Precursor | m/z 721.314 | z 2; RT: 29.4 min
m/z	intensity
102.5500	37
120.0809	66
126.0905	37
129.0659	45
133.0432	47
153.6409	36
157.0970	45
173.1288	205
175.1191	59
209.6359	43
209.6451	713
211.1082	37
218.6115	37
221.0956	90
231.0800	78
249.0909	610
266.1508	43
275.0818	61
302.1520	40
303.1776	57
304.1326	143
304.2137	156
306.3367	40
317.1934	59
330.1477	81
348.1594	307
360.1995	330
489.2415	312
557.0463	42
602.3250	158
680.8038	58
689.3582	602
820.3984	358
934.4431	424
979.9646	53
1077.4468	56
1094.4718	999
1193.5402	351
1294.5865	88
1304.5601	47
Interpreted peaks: y10 (1094.4718); b2 (249.0909); y7 (689.3582); y9 (934.4431); y8 (820.3984); y11 (1193.5402); y4 (360.1995); y5 (489.2415); b3 (348.1594); y6 (602.3250); a2 (221.0956); y12 (1294.5865); b3-H2O (330.1477); b2-H2O (231.0800); int(C[+57.0215]N) (275.0818); y1 (175.1191); y3 (303.1776); y10-NH3 (1077.4468); imm. C(cam) (133.0432); int(GA) (129.0659)
Candidate peptides:
1) M[+15.9949]TVC[+57.0215]NMSIEGGAR (prob. 99%)
Modifications: oxidation on M1 and carbamidomethylation on C4; Intensity explained: 73%; Cleavages seen: 11 of 12; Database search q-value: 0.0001; Protein match: 3-isopropylmalate dehydratase large subunit (leuC, P54384); Species: Synechocystis sp.; Stretches of unproven order: G11-A12

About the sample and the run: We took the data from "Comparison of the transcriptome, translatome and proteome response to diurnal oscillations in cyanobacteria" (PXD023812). The material is from Synechocystis sp. PCC 6803 substr. GT-I. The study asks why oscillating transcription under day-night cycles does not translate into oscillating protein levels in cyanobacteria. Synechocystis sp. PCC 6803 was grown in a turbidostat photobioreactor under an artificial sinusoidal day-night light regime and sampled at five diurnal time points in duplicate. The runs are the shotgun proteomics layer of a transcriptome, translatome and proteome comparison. Conditions of this sample: strain: PCC 6803 substrain GT-I; material: cells; medium: BG-11; setting: turbidostat photobioreactor, artificial day-night light regime, 7% CO2. Cleaved with trypsin. Instrument used: Q Exactive HF. Fragmentation used: HCD.